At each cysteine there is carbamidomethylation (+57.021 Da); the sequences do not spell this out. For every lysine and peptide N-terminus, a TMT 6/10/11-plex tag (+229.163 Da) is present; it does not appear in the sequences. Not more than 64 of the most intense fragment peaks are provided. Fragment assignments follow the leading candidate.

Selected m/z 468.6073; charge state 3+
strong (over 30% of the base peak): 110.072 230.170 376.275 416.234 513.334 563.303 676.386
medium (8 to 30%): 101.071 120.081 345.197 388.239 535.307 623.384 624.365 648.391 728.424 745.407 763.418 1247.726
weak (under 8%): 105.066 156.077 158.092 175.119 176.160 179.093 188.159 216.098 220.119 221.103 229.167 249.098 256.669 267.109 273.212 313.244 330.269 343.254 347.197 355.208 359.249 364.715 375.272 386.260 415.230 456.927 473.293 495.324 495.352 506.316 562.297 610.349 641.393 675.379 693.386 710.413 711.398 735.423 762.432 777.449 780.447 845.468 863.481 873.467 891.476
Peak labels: 376.275 y1 +K | 513.334 y2 +H | 641.393 y3 +Q | 728.424 y4 +S | 364.715 y4^2+ | 345.197 b1 +D | 416.234 b2 +A | 563.303 b3 +F | 676.386 b4 +L | 763.418 b5 +S | 891.476 b6 +Q | 359.249 y1-NH3 | 495.324 y2-H2O | 623.384 y3-H2O | 624.365 y3-NH3 | 710.413 y4-H2O | 711.398 y4-NH3 | 745.407 b5-H2O | 873.467 b6-H2O | 388.239 a2 | 535.307 a3 | 648.391 a4 | 735.423 a5 | 863.481 a6 | 216.098 internal-SQ | 101.071 Q immonium | 110.072 H immonium | 120.081 F immonium | 230.170 whole tag
Peptide call: DAFLSQHK
Match probability: 99%
Runners-up: n/a
Modified residues: only the fixed ones
Calculated mass: 1402.7974 Da
Precursor error: +1.9 ppm
Matched intensity: 85%
Bond coverage: 7 of 7
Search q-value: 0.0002
Residues whose order the peaks leave open: none

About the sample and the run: Sample: Staphylococcus aureus. Experimental condition: tmt mix: ticagrelor doses and temperatures (2D thermal proteome profiling). The protease used was trypsin. The peptides were measured on Q Exactive.